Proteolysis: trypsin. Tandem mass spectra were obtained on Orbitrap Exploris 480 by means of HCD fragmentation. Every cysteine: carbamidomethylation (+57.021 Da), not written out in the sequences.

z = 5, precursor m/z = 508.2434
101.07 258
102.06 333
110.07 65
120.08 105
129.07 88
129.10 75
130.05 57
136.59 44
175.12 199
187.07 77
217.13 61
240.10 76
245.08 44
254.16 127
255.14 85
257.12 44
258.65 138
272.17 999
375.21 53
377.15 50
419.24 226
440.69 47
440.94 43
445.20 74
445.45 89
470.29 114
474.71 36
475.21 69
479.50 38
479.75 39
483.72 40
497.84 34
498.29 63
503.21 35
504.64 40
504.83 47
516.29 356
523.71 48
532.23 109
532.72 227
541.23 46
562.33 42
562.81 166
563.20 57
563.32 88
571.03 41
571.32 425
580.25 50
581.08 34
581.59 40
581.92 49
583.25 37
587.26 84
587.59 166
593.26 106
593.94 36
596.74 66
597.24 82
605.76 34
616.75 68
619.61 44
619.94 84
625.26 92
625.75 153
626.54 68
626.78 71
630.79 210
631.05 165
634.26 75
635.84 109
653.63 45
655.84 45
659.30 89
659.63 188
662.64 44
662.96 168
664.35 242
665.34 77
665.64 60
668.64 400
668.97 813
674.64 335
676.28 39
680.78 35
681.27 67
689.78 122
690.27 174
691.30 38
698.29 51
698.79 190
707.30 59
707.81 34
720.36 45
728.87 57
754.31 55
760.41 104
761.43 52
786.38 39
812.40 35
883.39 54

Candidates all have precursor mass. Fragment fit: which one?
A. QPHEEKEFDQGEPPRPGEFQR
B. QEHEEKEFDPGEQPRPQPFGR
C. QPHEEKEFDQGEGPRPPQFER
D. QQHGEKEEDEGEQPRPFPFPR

(D)

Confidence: high
Assigned peaks: 101.07 = a1, 102.06 = immonium E, 110.07 = immonium H, 120.08 = immonium F, 136.59 = y2++, 175.12 = y1, 187.07 = int(GE), 240.10 = b2-NH3, 245.08 = int(ED), 254.16 = y2-H2O, 255.14 = y2-NH3, 257.12 = b2, 258.65 = y4++, 272.17 = y2, 377.15 = b3-NH3, 419.24 = y3, 474.71 = b8-H2O++, 475.21 = b8-NH3++, 483.72 = b8++, 498.29 = y4-H2O, 504.64 = precursor-H2O^5, 504.83 = precursor-NH3^5, 516.29 = y4, 532.23 = b9-H2O++, 532.72 = b9-NH3++, 541.23 = b9++, 562.81 = y9-NH3++, 571.32 = y9++, 580.25 = b5, 593.26 = b15+++, 596.74 = b10-H2O++, 597.24 = b10-NH3++, 605.76 = b10++, 625.26 = b11-H2O++, 625.75 = b11-NH3++, 634.26 = b11++, 635.84 = y10++, 655.84 = y11-NH3++, 664.35 = y11++, 674.64 = b17+++, 689.78 = b12-H2O++, 690.27 = b12-NH3++, 698.79 = b12++, 720.36 = y12-NH3++, 728.87 = y12++, 754.31 = b13-NH3++, 760.41 = y6, 786.38 = y13++